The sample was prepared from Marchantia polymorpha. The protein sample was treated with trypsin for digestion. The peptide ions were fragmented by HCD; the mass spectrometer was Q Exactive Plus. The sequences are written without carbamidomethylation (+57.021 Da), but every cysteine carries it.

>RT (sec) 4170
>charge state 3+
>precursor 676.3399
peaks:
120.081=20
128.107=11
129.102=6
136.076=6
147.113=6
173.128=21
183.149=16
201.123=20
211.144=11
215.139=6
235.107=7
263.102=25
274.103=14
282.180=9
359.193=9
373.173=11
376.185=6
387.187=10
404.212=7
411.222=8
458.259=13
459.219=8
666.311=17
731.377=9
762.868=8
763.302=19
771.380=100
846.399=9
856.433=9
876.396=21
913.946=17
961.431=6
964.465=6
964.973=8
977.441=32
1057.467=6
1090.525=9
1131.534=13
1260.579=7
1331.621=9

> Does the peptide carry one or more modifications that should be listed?
Nope.

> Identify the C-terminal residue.
Lysine (K)

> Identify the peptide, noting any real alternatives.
{"VTDGLPLAEGLDDGRDQQK": "very high, 99%"}

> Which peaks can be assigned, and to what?
y14^2 (771.380); a2 (173.128); b2 (201.123); y12^2 (666.311); y17^2 (913.946); int LP-28 (183.149); int TDG (274.103); y10 (1131.534); b4 (373.173); int LP (211.144); int TDGL (387.187); y6 (731.377); y7 (846.399); y12 (1331.621); int PLA (282.180); y16^2 (856.433); y18^2 M+1 (964.973); int PLAE (411.222); y14-17^2 (762.868); y11 (1260.579); y1-18 (129.102); y18^2 (964.465); y8 (961.431); y1 (147.113)
Probably mixed in: FDITIDEDGAEK, 2+, precursor 676.81. Ions: b2 (263.102); b3 (376.185); y4 (404.212); y8 (876.396); y9 (977.441); y10 (1090.525)